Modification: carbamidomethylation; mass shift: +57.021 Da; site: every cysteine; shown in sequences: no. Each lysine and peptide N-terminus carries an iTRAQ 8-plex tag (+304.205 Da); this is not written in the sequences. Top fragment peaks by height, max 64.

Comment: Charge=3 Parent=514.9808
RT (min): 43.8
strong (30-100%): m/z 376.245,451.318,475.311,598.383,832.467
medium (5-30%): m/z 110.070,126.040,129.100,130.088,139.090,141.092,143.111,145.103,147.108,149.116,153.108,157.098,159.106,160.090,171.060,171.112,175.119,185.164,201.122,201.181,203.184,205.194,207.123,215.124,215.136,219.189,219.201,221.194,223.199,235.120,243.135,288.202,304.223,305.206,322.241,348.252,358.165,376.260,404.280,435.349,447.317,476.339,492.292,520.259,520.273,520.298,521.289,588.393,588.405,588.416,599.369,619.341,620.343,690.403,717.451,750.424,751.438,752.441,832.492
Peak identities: 451.318 is y1; 598.383 is y2; 376.245 is b1; 475.311 is b2; 588.405 is b3; 717.451 is b4; 832.467 is b5; 348.252 is a1; 447.317 is a2; 215.136 is internal LE-CO; 243.135 is internal LE
Best candidate: AVLEDIFK
Confidence: very strong, 99%
Chemical formula: C58[13C]14H119N15[15N]2O19; Calculated mass: 1541.9279 Da; Error: -4.7 ppm; Matched intensity: 43%; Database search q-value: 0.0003; Organism: Mus musculus; Precursor neutral mass: 1541.921 Da; Residues the ladder does not order: none

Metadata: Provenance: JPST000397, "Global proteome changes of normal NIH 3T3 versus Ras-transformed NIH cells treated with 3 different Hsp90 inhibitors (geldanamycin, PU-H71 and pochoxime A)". Taxon: Mus musculus. Sample details: material: cultured fibroblast cells; time: 24 h treatment; medium: DMEM with 10% fetal bovine serum; mixed in run: normal NIH-3T3 and Ras-transformed NIH-3T3 cells treated with vehicle (DMSO), geldanamycin, PU-H71 or pochoxime A. Protein cleavage by trypsin. Mass spectrometer used: TripleTOF 5600.